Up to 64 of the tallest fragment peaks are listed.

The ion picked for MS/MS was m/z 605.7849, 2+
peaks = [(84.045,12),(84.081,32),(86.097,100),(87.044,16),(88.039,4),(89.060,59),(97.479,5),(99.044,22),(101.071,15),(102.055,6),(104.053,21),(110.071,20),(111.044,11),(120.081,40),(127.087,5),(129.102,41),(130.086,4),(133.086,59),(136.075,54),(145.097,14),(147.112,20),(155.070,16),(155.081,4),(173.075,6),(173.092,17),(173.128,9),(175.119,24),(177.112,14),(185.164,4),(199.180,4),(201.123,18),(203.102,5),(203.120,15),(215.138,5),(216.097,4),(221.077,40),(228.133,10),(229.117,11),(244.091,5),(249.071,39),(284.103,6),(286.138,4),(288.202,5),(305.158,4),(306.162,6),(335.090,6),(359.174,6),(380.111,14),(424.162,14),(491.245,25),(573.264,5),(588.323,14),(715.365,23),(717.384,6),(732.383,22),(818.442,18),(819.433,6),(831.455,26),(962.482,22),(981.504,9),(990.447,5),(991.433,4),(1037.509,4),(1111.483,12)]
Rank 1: VC[Methylthio]MVQISQEK (99%)
Error: -0.3 ppm
Cleavages seen: 6 of 9
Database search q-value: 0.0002
Precursor neutral mass: 1209.555 Da
Peak labels:
147.112,y1
491.245,y4
732.383,y6
831.455,y7
962.482,y8
1111.483,y9
249.071,b2
380.111,b3
129.102,y1-18
130.086,y1-17
715.365,y6-17
221.077,a2
359.174,int. MVQ
84.045,immonium E-18
84.081,immonium K-17
86.097,immonium L/I
101.071,immonium Q
102.055,immonium E
104.053,immonium M

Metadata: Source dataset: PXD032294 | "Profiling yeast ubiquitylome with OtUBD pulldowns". The sample under study is from Saccharomyces cerevisiae. The sample: material: whole cell lysate, affinity pulldown eluate; medium: YPD; time: mid-exponential phase. The proteins had been digested by trypsin. Instrument used: Q Exactive.